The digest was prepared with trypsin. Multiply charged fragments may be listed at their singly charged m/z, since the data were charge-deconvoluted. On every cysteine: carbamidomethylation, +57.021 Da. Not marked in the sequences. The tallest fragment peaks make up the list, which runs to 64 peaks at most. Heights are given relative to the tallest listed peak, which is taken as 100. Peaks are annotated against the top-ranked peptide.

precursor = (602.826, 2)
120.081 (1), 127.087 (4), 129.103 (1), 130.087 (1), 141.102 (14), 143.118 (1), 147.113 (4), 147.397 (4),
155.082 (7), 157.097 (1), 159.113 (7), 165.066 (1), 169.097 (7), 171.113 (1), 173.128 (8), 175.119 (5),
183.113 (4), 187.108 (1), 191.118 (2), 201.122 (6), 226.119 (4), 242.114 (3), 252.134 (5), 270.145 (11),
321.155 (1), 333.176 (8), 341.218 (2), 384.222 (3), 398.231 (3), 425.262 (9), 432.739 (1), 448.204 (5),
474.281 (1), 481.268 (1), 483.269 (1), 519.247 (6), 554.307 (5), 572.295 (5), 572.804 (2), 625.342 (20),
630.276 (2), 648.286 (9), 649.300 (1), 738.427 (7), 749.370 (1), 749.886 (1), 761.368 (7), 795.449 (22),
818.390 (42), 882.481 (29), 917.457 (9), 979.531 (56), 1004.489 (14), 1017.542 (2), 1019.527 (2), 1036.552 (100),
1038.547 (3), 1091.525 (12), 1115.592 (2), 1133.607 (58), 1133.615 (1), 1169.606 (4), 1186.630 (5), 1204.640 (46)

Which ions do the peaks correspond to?
175.12  y1+ +R
425.26  y3+ +HL
554.31  y4+ +E
625.34  y5+ +A
738.43  y6+ +L
795.45  y7+ +G
398.23  y7++
882.48  y8+ +S
979.53  y9+ +P
1036.55  y10+ +G
1133.61  y11+ +P
169.10  b2+ +AP
226.12  b3+ +G
917.46  b10+
432.74  y8-H2O++
481.27  y9-H2O++
1019.53  y10-NH3+
1115.59  y11-H2O+
141.10  a2+
1204.64  prec+
127.09  internal PG-CO
143.12  internal GL-CO
155.08  internal PG
171.11  internal GL
242.11  internal GPS
252.13  internal PGP

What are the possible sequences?
APGPSGLAEHLR
Estimated probability: 0.99
Could also be: none found

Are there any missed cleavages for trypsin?
No site was missed.

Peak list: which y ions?
y1, y3, y4, y5, y6, y7, y8, y9, y10 and y11.

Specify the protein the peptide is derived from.
Coatomer subunit alpha (LOC113495443, A0A7E5VNQ1, Trichoplusia ni), residues 173 to 184.

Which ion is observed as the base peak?
The ion y10+ gives the peak at m/z 1036.552; it corresponds to the last 10 residues (GPSGLAEHLR), charge 1+.